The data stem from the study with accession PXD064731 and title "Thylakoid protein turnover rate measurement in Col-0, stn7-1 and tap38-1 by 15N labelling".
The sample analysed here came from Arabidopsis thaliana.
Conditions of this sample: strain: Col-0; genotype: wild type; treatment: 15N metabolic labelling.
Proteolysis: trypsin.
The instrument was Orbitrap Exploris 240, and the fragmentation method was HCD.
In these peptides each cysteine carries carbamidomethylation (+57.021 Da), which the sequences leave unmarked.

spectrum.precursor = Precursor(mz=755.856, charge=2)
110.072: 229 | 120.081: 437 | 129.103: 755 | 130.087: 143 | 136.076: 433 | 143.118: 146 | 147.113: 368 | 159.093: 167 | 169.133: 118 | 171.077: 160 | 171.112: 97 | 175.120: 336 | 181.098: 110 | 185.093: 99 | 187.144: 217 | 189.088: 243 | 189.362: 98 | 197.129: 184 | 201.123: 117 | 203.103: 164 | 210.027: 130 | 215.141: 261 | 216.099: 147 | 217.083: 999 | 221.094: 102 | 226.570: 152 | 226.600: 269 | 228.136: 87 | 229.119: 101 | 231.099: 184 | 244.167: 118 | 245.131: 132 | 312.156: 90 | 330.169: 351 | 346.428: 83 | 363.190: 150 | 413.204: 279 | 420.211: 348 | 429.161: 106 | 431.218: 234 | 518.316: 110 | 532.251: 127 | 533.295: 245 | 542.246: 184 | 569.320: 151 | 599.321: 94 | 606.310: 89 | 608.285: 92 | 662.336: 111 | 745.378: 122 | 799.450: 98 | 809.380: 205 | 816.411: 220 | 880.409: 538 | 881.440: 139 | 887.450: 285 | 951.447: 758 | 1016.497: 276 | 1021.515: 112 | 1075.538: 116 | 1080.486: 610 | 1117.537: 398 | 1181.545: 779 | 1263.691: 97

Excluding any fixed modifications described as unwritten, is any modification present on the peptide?
Yes, it has oxidation on M8.

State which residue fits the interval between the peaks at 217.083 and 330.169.
Here the gap is 113.086, a match for leucine or isoleucine (L/I) with its residue mass of 113.084.

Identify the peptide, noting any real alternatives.
1. TDITEAAM[Oxidation]ELGSEK, 99%

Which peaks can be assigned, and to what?
b2 (217.08) | y11 (1181.55) | y9 (951.45) | y1-H2O (129.10) | y10 (1080.49) | y8 (880.41) | y11-CH4SO (1117.54) | y1 (147.11) | b3 (330.17) | y4 (420.21) | y9-CH4SO (887.45) | b4-H2O (413.20) | y10-CH4SO (1016.50) | internal-IT (215.14) | y5 (533.30) | a2 (189.09) | b4 (431.22) | y8-CH4SO (816.41) | internal-IT-CO (187.14) | y7 (809.38) | internal-IT-H2O (197.13) | internal-TE (231.10) | b5-H2O (542.25) | internal-TE-CO (203.10) | y3 (363.19) | internal-LG-CO (143.12) | y1-NH3 (130.09) | y7-CH4SO (745.38) | internal-DI-CO (201.12) | y6 (662.34) | internal-DI (229.12) | internal-LG (171.11) | b3-H2O (312.16)

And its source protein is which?
Nucleoid-associated protein At2g24020, chloroplastic (STIC2, O82230), residues 127 to 140.

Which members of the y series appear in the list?
y1, y3, y4, y5, y6, y7, y8, y9, y10 and y11.

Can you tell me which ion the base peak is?
The ion b2 gives the peak at m/z 217.083; it corresponds to the first 2 residues (TD), charge 1+.

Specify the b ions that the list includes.
b2, b3 and b4.